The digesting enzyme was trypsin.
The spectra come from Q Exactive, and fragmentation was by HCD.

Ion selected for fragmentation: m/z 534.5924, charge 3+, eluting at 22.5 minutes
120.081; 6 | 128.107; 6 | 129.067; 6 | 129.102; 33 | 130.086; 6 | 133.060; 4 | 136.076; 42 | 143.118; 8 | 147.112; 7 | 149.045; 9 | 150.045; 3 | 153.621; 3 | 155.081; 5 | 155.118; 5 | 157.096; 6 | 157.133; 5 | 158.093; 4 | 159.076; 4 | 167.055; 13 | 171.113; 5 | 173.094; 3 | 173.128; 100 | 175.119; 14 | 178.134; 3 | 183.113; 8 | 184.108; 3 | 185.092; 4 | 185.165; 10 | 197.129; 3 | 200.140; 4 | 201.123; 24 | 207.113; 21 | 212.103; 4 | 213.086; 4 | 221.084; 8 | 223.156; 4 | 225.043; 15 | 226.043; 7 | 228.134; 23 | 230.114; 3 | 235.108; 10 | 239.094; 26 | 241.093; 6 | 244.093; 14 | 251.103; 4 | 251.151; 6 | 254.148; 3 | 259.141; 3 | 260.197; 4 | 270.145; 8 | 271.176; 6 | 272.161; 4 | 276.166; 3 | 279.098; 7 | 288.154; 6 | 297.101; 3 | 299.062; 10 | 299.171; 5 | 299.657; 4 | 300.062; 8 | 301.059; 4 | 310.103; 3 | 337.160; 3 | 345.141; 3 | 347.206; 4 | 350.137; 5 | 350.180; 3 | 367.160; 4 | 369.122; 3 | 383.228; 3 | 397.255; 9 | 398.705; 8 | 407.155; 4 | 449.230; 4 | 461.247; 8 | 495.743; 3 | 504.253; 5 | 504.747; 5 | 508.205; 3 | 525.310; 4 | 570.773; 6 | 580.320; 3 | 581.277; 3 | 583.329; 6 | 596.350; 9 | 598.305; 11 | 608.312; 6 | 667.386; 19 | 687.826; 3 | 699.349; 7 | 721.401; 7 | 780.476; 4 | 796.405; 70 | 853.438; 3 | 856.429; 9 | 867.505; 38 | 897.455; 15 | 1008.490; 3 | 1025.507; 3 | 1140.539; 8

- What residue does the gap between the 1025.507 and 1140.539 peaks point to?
  They sit 115.032 apart, and that matches aspartate (D) (residue mass 115.027).

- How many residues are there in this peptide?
  15 residues long.

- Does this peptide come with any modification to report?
  No reportable modification.

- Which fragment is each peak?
  796.405 = y7 | 136.076 = imm Y | 228.134 = b3 | 897.455 = y8 | 175.119 = y1 | 598.305 = y5 | 461.247 = y4 | 398.705 = y7(2+) | 1140.539 = y10 | 699.349 = y6 | 271.176 = a4 | 570.773 = y10(2+) | 129.067 = b2 | 504.747 = y9-NH3(2+) | 299.171 = b4 | 504.253 = y9-H2O(2+) | 350.137 = internal-AYD | 407.155 = internal-YDQ | 347.206 = y3 | 200.140 = a3 | 158.093 = y1-NH3 | 449.230 = y8(2+) | 299.657 = y5(2+) | 259.141 = y2-NH3 | 1025.507 = y9 | 508.205 = internal-YDQT | 276.166 = y2 | 581.277 = y5-NH3 | 350.180 = y6(2+) | 687.826 = y12(2+) | 1008.490 = y9-NH3 | 345.141 = internal-DQT

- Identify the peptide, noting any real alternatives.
  AGVAYDQTPTHNATR [99%]